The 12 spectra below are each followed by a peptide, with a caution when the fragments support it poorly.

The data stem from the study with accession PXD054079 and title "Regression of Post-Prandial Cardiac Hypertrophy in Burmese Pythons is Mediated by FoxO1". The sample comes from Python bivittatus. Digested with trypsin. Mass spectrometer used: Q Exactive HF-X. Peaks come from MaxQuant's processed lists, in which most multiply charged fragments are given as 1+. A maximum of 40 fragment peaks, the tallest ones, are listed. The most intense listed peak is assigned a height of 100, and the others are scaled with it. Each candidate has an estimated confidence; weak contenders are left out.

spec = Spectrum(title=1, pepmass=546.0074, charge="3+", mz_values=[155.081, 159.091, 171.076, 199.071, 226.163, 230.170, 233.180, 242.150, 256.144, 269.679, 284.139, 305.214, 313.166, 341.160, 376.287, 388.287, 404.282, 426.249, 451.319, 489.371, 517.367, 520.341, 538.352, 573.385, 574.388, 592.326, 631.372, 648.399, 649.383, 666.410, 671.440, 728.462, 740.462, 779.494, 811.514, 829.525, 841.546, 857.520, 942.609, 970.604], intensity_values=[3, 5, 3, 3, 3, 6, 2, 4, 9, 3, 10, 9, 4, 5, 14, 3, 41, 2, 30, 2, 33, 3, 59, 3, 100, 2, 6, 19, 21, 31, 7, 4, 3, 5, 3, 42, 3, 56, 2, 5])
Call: (tmtpro)-VIGPWIQSK(tmtpro)
Reliability: near certain, 99%
Chemical formula: C65[13C]14H128N14[15N]4O18
Protein: Alpha-actinin-2 (LOC103049266, A0A9F2WJN7)
Protein positions: 576-584
Organism: Python bivittatus
Measured neutral mass: 1635.000 Da
Ions assigned: 155.081 is internal GP, 159.091 is imm W, 226.163 is y1²⁺, 242.150 is internal IQ, 256.144 is internal PW-CO, 269.679 is y2²⁺, 284.139 is internal PW, 305.214 is cleaved tag, 341.160 is internal GPW, 376.287 is a1, 404.282 is b1, 451.319 is y1, 489.371 is a2, 517.367 is b2, 520.341 is y2-H2O, 538.352 is y2, 574.388 is b3, 648.399 is y3-H2O, 649.383 is y3-NH3, 666.410 is y3, 671.440 is b4, 779.494 is y4, 829.525 is a5, 857.520 is b5, 942.609 is a6, 970.604 is b6

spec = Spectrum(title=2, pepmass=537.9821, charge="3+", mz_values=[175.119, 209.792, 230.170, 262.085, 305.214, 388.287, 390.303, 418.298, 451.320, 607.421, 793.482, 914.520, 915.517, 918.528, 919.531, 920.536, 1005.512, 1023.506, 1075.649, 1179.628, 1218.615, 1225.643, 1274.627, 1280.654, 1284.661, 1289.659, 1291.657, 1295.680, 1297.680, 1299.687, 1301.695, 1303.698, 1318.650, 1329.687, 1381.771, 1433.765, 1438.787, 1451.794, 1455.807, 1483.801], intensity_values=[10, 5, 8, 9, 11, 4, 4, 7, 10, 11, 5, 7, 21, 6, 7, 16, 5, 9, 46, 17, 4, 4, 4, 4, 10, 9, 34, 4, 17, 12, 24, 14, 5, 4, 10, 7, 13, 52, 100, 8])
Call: (tmtpro)-LGTNEAN(deam)RK(tmtpro)
Reliability: toss-up, 60%
Close rivals: anything else (toss-up, 40%)
Measured neutral mass: 1610.924 Da
Ions assigned: 305.214 is cleaved tag, 390.303 is a1, 418.298 is b1, 451.320 is y1, 607.421 is y2, 793.482 is y4, 1005.512 is b7

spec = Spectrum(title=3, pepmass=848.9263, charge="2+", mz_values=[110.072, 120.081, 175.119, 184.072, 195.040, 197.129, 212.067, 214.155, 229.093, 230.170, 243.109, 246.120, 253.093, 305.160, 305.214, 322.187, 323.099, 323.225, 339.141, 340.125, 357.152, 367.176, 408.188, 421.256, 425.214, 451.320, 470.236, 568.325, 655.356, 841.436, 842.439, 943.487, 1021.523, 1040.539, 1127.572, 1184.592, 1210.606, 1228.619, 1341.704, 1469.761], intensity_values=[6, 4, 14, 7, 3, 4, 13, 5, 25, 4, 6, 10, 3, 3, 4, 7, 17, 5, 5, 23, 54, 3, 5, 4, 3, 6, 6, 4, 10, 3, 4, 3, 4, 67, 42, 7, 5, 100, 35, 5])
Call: NNQITSPTWSFVFR
Reliability: near certain, 99%
Chemical formula: C78H113N21O22
Protein: Amine oxidase (LOC103048487, A0A9F2R8Q7)
Protein positions: 317-330
Organism: Python bivittatus
Measured neutral mass: 1695.838 Da
Ions assigned: 120.081 is imm F, 175.119 is y1, 212.067 is b2-NH3, 229.093 is b2, 305.160 is y2-NH3, 322.187 is y2, 339.141 is b3-H2O, 340.125 is b3-NH3, 357.152 is b3, 421.256 is y3, 470.236 is b4, 568.325 is y4, 655.356 is y5, 841.436 is y6, 1021.523 is y8-H2O

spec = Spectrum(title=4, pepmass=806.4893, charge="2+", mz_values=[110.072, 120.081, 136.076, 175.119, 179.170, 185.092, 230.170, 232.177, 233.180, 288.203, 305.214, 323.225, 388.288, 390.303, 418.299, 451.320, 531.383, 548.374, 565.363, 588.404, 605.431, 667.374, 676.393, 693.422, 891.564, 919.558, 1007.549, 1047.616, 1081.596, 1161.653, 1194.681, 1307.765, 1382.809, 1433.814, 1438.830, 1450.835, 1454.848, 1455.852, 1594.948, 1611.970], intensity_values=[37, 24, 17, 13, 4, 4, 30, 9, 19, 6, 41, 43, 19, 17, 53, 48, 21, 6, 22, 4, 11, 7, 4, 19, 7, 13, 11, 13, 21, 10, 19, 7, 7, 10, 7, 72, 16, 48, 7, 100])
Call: (tmtpro)-LLGW(diox)IQNK(tmtpro)
Reliability: very likely, 90%
Chemical formula: C62[13C]14H124N14[15N]4O19
Measured neutral mass: 1610.964 Da
Ions assigned: 305.214 is cleaved tag, 390.303 is a1, 418.299 is b1, 451.320 is y1, 531.383 is b2, 565.363 is y2, 588.404 is b3, 676.393 is y3-NH3, 693.422 is y3, 891.564 is a5, 919.558 is b5, 1007.549 is y5-NH3, 1047.616 is b6, 1081.596 is y6, 1161.653 is b7, 1194.681 is y7, 1611.970 is parent

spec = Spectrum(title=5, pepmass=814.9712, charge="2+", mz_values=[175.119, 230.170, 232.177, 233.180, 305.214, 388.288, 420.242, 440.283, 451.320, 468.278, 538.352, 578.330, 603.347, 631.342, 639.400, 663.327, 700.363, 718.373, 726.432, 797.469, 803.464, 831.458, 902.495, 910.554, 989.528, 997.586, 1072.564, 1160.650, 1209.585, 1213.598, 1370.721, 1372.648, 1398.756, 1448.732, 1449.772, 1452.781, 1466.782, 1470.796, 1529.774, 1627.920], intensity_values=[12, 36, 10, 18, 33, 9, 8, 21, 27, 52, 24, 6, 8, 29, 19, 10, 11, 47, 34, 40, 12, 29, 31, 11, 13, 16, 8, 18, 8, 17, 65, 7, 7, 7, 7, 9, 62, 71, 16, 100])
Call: (tmtpro)-YYSIASTSK(tmtpro) via the M+1 peak
Reliability: very likely, 90%
Chemical formula: C62[13C]14H120N12[15N]4O22
Protein: NADPH--cytochrome P450 reductase (LOC103048009, A0A9F2WD62)
Protein positions: 458-466
Organism: Python bivittatus
Measured neutral mass: 1627.928 Da (M+1 peak)
Ions assigned: 305.214 is cleaved tag, 440.283 is a1, 451.320 is y1, 468.278 is b1, 538.352 is y2, 603.347 is a2, 631.342 is b2, 639.400 is y3, 700.363 is b3-H2O, 718.373 is b3, 726.432 is y4, 797.469 is y5, 803.464 is a4, 831.458 is b4, 902.495 is b5, 910.554 is y6, 989.528 is b6, 997.586 is y7, 1072.564 is b7-H2O, 1160.650 is y8, 1627.920 is parent

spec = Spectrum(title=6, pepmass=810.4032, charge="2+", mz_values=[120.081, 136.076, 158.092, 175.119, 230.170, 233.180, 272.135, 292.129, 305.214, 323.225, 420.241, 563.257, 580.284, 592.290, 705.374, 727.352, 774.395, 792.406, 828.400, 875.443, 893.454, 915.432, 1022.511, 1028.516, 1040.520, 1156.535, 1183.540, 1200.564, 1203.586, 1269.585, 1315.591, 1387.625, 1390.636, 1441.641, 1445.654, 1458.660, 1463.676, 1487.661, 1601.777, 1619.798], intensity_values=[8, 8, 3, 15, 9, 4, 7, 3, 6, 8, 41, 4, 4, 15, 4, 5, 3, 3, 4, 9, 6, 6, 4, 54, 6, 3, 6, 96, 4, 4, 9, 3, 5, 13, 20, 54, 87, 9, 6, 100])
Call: (tmtpro)-N(deam)GDLSTFYQNR
Reliability: near certain, 99%
Chemical formula: C64[13C]7H107N17[15N]2O24
Protein: Mitochondrial import receptor subunit TOM70 (TOMM70, A0A9F2NIE4)
Protein positions: 128-138
Organism: Python bivittatus
Measured neutral mass: 1618.792 Da
Ions assigned: 120.081 is imm F, 136.076 is imm Y, 158.092 is y1-NH3, 175.119 is y1, 272.135 is y2-NH3, 292.129 is internal YQ, 305.214 is cleaved tag, 420.241 is b1, 563.257 is y4-NH3, 580.284 is y4, 592.290 is b3, 705.374 is b4, 727.352 is y5, 774.395 is b5-H2O, 792.406 is b5, 828.400 is y6, 875.443 is b6-H2O, 893.454 is b6, 915.432 is y7, 1022.511 is b7-H2O, 1028.516 is y8, 1040.520 is b7, 1183.540 is y10-NH3, 1200.564 is y10, 1203.586 is b8, 1619.798 is parent

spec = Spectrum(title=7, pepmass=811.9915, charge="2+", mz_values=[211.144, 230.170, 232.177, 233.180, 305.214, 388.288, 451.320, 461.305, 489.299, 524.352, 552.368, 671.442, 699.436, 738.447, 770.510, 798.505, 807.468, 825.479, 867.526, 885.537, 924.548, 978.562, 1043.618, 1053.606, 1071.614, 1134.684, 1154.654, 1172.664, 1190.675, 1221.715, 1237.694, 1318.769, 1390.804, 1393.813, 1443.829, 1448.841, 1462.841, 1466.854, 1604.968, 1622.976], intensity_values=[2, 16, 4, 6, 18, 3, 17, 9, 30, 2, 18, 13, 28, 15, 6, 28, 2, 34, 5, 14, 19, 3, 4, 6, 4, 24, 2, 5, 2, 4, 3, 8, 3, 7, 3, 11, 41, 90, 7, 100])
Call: (tmtpro)-PSPIVSWTK(tmtpro)
Reliability: near certain, 99%
Chemical formula: C64[13C]14H125N13[15N]4O19
Protein: Titin (TTN, A0A9F5I8Y1)
Protein positions: 25109-25117
Organism: Python bivittatus
Measured neutral mass: 1621.968 Da
Ions assigned: 211.144 is internal PI, 305.214 is cleaved tag, 451.320 is y1, 461.305 is a2, 489.299 is b2, 552.368 is y2, 671.442 is a4, 699.436 is b4, 738.447 is y3, 770.510 is a5, 798.505 is b5, 807.468 is y4-H2O, 825.479 is y4, 867.526 is b6-H2O, 885.537 is b6, 924.548 is y5, 1043.618 is a7, 1053.606 is b7-H2O, 1071.614 is b7, 1134.684 is y7, 1154.654 is b8-H2O, 1172.664 is b8, 1221.715 is y8, 1622.976 is parent

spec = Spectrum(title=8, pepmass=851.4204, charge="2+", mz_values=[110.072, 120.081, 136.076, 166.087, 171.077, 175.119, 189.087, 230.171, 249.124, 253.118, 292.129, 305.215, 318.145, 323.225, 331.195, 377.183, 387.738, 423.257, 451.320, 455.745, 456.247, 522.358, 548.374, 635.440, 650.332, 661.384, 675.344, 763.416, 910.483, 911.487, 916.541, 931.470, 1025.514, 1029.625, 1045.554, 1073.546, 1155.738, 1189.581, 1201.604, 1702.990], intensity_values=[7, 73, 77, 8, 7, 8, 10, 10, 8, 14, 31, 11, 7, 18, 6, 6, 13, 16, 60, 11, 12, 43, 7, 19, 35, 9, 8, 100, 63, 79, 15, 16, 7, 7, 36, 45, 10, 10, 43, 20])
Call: (tmtpro)-DTEIFYQFTSF
Reliability: near certain, 99%
Chemical formula: C75[13C]7H113N13[15N]2O24
Protein: Prolyl endopeptidase (PREP, A0A9F2NVU7)
Protein positions: 391-401
Organism: Python bivittatus
Measured neutral mass: 1700.826 Da
Ions assigned: 120.081 is imm F, 136.076 is imm Y, 166.087 is y1, 171.077 is internal TS-H2O, 189.087 is internal TS, 249.124 is internal FT, 253.118 is y2, 292.129 is internal YQ, 305.215 is cleaved tag, 377.183 is internal QFT, 650.332 is b3, 763.416 is b4, 910.483 is b5, 1045.554 is a6, 1073.546 is b6, 1201.604 is b7

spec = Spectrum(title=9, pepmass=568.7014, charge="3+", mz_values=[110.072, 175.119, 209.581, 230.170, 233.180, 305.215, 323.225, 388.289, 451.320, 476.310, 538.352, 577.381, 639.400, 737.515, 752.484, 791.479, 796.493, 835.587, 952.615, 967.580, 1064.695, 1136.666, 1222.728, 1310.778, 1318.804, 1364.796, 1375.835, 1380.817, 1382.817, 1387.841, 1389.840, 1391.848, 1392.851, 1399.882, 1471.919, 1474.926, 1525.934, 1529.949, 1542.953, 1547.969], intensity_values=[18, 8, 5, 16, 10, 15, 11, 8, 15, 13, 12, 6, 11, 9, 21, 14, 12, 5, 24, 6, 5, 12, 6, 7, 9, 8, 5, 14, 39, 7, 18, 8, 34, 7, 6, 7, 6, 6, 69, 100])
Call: (tmtpro)-K(tmtpro)VDLTSK(tmtpro) via the M+1 peak
Reliability: very likely, 90%
Chemical formula: C58[13C]21H138N12[15N]6O21
Protein: Endophilin-A2 (SH3GL1, A0A9F2QZB2)
Protein positions: 39-45
Organism: Python bivittatus
Measured neutral mass: 1703.082 Da (M+1 peak)
Ions assigned: 305.215 is cleaved tag, 451.320 is y1, 476.310 is b3²⁺, 538.352 is y2, 639.400 is y3, 737.515 is b1, 752.484 is y4, 1064.695 is b4

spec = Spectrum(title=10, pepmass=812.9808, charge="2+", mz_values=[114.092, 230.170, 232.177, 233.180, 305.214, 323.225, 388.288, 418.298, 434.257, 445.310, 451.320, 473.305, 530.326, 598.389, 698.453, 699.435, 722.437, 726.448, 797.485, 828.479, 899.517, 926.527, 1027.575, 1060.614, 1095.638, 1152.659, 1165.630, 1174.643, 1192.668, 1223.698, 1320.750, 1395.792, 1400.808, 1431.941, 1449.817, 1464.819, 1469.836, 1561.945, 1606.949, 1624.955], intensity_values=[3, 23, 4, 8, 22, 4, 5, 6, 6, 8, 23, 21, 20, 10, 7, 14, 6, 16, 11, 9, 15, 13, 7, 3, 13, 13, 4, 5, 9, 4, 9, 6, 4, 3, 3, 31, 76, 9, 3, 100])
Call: (tmtpro)-PAGPVAETFK(tmtpro)
Reliability: near certain, 99%
Chemical formula: C63[13C]14H123N13[15N]4O20
Protein: Hydroxysteroid dehydrogenase-like protein 2 (HSDL2, A0A9F2QBS9)
Protein positions: 330-339
Organism: Python bivittatus
Measured neutral mass: 1623.947 Da
Ions assigned: 305.214 is cleaved tag, 445.310 is a2, 451.320 is y1, 473.305 is b2, 530.326 is b3, 598.389 is y2, 698.453 is a5, 699.435 is y3, 726.448 is b5, 797.485 is b6, 828.479 is y4, 899.517 is y5, 926.527 is b7, 1027.575 is b8, 1095.638 is y7, 1152.659 is y8, 1174.643 is b9, 1223.698 is y9, 1624.955 is parent

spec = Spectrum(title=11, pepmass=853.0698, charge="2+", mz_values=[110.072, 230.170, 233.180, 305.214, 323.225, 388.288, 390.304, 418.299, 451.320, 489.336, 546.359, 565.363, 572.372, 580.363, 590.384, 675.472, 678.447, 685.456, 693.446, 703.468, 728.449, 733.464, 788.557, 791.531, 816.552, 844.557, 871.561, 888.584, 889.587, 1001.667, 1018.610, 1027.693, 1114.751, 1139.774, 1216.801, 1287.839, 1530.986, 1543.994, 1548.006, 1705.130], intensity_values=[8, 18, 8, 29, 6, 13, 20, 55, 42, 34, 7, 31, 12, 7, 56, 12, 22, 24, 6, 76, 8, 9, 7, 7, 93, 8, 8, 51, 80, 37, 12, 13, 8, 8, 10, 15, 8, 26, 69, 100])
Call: (tmtpro)-LATILPLLNK(tmtpro) via the M+1 peak
Reliability: near certain, 99%
Chemical formula: C68[13C]14H144N14[15N]4O19
Protein: Protein NipSnap homolog 3A isoform X2 (NIPSNAP3A, A0A9F5IWB8)
Protein positions: 123-132
Organism: Python bivittatus
Measured neutral mass: 1704.125 Da (M+1 peak)
Ions assigned: 305.214 is cleaved tag, 390.304 is a1, 418.299 is b1, 451.320 is y1, 489.336 is b2, 565.363 is y2, 572.372 is b3-H2O, 590.384 is b3, 675.472 is a4, 678.447 is y3, 685.456 is b4-H2O, 703.468 is b4, 788.557 is a5, 791.531 is y4, 816.552 is b5, 871.561 is y5-NH3, 888.584 is y5, 889.587 is y5+i, 1001.667 is y6, 1114.751 is y7, 1139.774 is b8

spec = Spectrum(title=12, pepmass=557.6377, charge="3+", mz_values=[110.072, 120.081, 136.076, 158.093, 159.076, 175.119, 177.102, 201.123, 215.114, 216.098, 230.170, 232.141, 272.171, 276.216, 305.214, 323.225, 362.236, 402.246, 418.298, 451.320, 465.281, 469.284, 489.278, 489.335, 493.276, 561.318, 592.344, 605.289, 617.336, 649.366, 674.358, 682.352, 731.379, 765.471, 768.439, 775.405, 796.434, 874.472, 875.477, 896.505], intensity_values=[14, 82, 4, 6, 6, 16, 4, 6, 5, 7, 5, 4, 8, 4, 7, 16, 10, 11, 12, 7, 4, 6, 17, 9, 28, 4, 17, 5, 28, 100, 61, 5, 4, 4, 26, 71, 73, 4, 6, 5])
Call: (tmtpro)-GMVGFVTGGASGLGR via the M+1 peak
Reliability: near certain, 99%
Chemical formula: C66[13C]7H121N19[15N]2O21S
Protein: 3-hydroxyacyl-CoA dehydrogenase type-2 (HSD17B10, A0A9F2KV53)
Protein positions: 10-24
Organism: Python bivittatus
Measured neutral mass: 1669.891 Da (M+1 peak)
Ions assigned: 120.081 is imm F, 158.093 is y1-NH3, 159.076 is internal TG, 175.119 is y1, 201.123 is internal VT, 215.114 is y2-NH3, 216.098 is internal TGG, 232.141 is y2, 305.214 is cleaved tag, 362.236 is b1, 402.246 is y4, 465.281 is a2, 489.278 is y5, 493.276 is b2, 592.344 is b3, 617.336 is y7, 649.366 is b4, 674.358 is y8, 768.439 is a5, 775.405 is y9, 796.434 is b5, 874.472 is y10, 875.477 is y10+i